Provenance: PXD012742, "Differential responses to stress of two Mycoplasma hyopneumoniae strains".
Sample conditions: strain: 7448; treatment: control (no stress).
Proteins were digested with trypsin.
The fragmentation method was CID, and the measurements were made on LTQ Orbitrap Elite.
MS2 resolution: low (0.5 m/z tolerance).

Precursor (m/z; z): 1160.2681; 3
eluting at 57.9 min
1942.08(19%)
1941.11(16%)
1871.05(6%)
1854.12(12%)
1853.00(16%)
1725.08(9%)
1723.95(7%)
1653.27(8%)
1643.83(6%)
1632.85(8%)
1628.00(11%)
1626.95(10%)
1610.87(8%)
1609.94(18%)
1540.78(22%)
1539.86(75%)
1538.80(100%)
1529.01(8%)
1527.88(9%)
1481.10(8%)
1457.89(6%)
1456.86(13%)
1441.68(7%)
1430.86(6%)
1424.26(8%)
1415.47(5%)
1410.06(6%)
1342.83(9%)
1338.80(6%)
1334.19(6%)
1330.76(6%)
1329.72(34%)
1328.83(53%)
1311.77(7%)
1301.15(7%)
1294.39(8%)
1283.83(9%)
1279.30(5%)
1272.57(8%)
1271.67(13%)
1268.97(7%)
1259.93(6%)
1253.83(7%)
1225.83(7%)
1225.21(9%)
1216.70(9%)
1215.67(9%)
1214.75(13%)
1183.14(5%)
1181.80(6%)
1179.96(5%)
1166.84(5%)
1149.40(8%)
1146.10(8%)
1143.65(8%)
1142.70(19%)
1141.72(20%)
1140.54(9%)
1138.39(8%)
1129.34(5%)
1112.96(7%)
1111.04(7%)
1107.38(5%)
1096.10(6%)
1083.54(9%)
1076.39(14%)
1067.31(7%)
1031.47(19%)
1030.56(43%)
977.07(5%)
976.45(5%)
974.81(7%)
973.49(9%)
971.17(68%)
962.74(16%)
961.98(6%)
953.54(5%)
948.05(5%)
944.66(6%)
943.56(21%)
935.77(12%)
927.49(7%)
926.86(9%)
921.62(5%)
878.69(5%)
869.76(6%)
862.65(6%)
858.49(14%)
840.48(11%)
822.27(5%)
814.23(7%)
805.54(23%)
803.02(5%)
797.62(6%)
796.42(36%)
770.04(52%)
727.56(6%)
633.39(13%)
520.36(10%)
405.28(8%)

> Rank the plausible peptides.
  SKLEADTIDQLNQAVENAPLGLQSFYLDTER 90%

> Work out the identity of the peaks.
y3	405.28
y4	520.36
y5	633.39
y13(2+)	770.04
y6	796.42
y6 iso1	797.62
b15(2+)	814.23
b8-H2O	840.48
b8	858.49
y15(2+)	862.65
b16(2+)	878.69
b17(2+)	935.77
y7	943.56
y7 iso1	944.66
b18(2+)	971.17
b9	973.49
y8	1030.56
y8 iso1	1031.47
b20(2+) or y19(2+)	1076.39
b10-H2O	1083.54
y9-H2O	1140.54
b11	1214.75
b11 iso1	1215.67
b23(2+)	1225.21
b24(2+)	1268.97
y10	1271.67
y10 iso1	1272.57
y11 or b12	1328.83
y12	1441.68
b13	1456.86
b13 iso1	1457.89
b14	1527.88
b14 iso1	1529.01
y13	1538.80
y13 iso1	1539.86
y14	1609.94
y14 iso1	1610.87
b15	1626.95
b15 iso1	1628.00
y15	1723.95
y15 iso1	1725.08
y16	1853.00
y16 iso1	1854.12
b18	1941.11
b18 iso1	1942.08